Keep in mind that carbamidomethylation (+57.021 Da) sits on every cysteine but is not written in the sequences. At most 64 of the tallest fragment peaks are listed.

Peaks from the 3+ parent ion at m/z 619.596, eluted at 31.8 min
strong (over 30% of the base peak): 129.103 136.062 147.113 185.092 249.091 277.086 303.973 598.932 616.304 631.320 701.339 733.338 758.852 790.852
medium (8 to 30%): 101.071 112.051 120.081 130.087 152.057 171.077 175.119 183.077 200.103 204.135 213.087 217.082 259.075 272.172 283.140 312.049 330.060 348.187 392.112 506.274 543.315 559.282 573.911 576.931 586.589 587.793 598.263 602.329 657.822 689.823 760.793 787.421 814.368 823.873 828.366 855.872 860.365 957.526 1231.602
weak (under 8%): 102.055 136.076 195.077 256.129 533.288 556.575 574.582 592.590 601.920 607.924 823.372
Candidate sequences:
1. M[Oxidation]EDSM[Oxidation]GGCGIRPWGSGK: 0.99
Formula: C74H117N23O27S3 | Theoretical neutral mass: 1855.7651 Da | Share of listed intensity explained: 52% | Cleavages seen: 12 of 16 | Measured neutral mass: 1855.766 Da
Peak identities:
616.304 y12^2
129.103 y1-H2O
758.852 y15-CH4SO^2
701.339 y14-CH4SO^2
790.852 y15^2
249.091 a2
733.338 y14^2
631.320 y6
277.086 b2
147.113 y1
689.823 y13^2
392.112 b3
598.263 precursor-CH4SO^3
657.822 y13-CH4SO^2
259.075 b2-H2O
587.793 y11^2
213.087 b2-CH4SO
204.135 y2
130.087 y1-NH3
559.282 y10^2
787.421 y7
957.526 y9
1231.602 y12
348.187 y4
102.055 Imm-E

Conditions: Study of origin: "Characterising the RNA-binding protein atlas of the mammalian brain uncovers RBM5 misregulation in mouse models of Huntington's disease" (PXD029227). Sample source (organism): Mus musculus. Sample conditions: material: brain hemisphere dissociated cells; genotype: wild type (R6/2 littermate); treatment: UV cross-linked (254 nm); extract: oligo(dT) pull-down of RNA-bound peptides; method: Q Exactive HF, C18 nanoLC, DDA. Protease for the digest: trypsin. The data were collected using HCD fragmentation.